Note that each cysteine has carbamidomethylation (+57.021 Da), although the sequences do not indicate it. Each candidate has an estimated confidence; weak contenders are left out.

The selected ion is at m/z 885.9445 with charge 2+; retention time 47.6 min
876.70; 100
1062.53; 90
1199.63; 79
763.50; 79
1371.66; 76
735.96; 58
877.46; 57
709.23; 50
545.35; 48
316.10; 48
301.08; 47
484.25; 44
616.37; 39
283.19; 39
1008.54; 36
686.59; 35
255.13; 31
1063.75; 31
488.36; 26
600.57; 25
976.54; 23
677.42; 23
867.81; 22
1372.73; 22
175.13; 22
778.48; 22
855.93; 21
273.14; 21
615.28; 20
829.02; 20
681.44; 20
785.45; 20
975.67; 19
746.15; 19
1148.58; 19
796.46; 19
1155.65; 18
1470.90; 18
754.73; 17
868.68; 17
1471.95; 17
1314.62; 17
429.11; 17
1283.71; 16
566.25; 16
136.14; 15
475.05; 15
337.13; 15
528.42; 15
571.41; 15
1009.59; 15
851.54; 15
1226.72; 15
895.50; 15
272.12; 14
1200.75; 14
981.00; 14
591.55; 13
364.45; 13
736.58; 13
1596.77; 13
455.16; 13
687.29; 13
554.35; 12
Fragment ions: y1 = 175.13 | a4 = 273.14 | b4-H2O = 283.19 | b4 = 301.08 | y4 = 488.36 | y5 = 545.35 | b7-H2O = 554.35 | y11-H2O++ = 591.55 | y11++ = 600.57 | y6 = 616.37 | a8 = 681.44 | y13++ = 686.59 | b8 = 709.23 | y14++ = 735.96 | y7 = 763.50 | b9-H2O = 778.48 | y15++ = 785.45 | b9 = 796.46 | y16++ = 829.02 | b10 = 895.50 | y9 = 975.67 | b11 = 1008.54 | b11 isotope = 1009.59 | y10 = 1062.53 | b12 = 1155.65 | y11 = 1199.63 | y11 isotope = 1200.75 | b13 = 1226.72 | b14 = 1283.71 | y12 = 1314.62 | y13 = 1371.66 | y13 isotope = 1372.73 | y14 = 1470.90 | y14 isotope = 1471.95 | b17 = 1596.77
Rank 1: GGSVVGDHSVIFAGPSER
Posterior probability: 99%
Next best: none
Modified residues: none; Matched intensity: 61%; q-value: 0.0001; Source protein: 4-hydroxy-tetrahydrodipicolinate reductase (dapB, A0A1S1P516); Position in protein: 208-225; Species: Methylorubrum extorquens; Observed mass: 1769.874 Da

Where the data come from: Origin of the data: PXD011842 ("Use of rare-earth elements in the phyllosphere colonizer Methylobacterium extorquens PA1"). Source species: Methylorubrum extorquens PA1. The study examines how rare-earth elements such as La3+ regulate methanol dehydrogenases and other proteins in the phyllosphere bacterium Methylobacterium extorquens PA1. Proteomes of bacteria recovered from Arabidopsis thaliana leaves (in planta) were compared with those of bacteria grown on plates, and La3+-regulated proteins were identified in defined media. The sample: strain: PA1; material: bacterial cells. Digested with trypsin. Instrument used: Orbitrap Fusion. Fragmentation used: HCD. Fragment tolerance: 0.5 m/z.